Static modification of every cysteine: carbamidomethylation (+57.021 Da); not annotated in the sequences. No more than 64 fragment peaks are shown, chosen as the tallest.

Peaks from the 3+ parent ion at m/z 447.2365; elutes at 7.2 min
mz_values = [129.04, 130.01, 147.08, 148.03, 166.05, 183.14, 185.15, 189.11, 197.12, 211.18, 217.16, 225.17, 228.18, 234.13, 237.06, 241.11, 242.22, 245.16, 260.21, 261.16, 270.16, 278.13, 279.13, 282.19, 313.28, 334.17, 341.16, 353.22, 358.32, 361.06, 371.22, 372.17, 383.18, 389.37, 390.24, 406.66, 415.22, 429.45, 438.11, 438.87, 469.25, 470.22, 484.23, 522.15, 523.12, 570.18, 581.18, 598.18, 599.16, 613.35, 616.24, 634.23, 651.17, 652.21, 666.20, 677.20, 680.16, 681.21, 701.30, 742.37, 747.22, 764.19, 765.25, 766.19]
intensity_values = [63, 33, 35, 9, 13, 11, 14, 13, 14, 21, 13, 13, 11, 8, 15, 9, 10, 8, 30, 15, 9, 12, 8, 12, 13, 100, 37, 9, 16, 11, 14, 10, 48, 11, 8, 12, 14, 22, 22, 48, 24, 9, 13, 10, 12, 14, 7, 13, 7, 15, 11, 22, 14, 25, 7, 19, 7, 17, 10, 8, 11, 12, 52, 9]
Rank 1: RALQEEELHSK
Certainty: 0.99
Alternative assignments: none
Mods: none
Chemical formula: C56H94N18O20
Calculated mass: 1338.6892 Da
Share of listed intensity explained: 30%
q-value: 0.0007
Measured neutral mass: 1338.688 Da
Residues the ladder does not order: R1-A2
Identified fragments:
129.04	a1 or y1-H2O
147.08	y1
228.18	b2
234.13	y2
334.17	y8^3+
341.16	b3
371.22	y3
469.25	b4
470.22	b4 iso1
484.23	y4
581.18	b5-NH3
613.35	y5
742.37	y6

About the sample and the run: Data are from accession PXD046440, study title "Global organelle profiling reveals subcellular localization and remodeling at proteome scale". The study covers Homo sapiens and Human coronavirus OC43. Recorded for this sample: strain: HEK293; material: cells. Protease for the digest: trypsin. Fragmentation by HCD; spectra measured on Orbitrap Fusion Lumos. Expect fragment mass errors of up to 0.5 m/z.